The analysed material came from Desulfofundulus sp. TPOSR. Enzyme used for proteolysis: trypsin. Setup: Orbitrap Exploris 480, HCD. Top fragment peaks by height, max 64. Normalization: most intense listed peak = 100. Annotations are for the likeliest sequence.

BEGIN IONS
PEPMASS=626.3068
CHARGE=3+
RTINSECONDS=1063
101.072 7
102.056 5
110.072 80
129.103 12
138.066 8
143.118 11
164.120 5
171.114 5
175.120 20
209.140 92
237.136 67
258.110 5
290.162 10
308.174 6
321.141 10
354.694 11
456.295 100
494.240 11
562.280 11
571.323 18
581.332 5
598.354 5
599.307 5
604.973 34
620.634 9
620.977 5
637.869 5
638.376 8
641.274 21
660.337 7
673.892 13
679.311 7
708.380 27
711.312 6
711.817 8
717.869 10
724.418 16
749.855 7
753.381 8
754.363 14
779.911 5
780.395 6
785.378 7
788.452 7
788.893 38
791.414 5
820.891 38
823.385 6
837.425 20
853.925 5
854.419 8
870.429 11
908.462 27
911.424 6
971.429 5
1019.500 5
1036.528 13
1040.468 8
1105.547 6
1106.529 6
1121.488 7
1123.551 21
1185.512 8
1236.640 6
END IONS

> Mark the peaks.
y1+ 175.120, y4+ 456.295, y5+ 571.323, y6+ 708.380, y6++ 354.694, y7+ 837.425, y8+ 908.462, y9+ 1036.528, y10+ 1123.551, y10++ 562.280, y11+ 1236.640, y13++ 749.855, y14++ 785.378, y15++ 820.891, y16++ 870.429, b2+ 237.136, b3+ 308.174, b5+ 494.240, b6+ 641.274, b6++ 321.141, b7+ 754.363, b13++ 711.312, y9-NH3+ 1019.500, y10-H2O+ 1105.547, y10-NH3+ 1106.529, y15-CH4SO++ 788.893, b3-H2O+ 290.162, b8-H2O+ 823.385, a2+ 209.140, precursor-CH4SO+++ 604.973, precursor-NH3+++ 620.634, internal VA-CO 143.118, internal VA 171.114, internal AAD 258.110, imm(Q) 101.072, imm(E) 102.056, imm(H) 110.072, b13++ isotope 711.817

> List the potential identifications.
HVAADM[Oxidation]LSQAEHDPLAR, very strong, 99%

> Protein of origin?
Histidinol dehydrogenase (hisD, A0A1M6IUS5, Desulfofundulus thermosubterraneus), residues 248 to 264.

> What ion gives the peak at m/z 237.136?
For m/z 237.136, the assignment is b2+: the first 2 residues (HV), charge 1+.

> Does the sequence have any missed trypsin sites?
Missed sites: 0.

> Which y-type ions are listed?
y1, y4, y5, y6, y7, y8, y9, y10, y11, y13, y14, y15 and y16.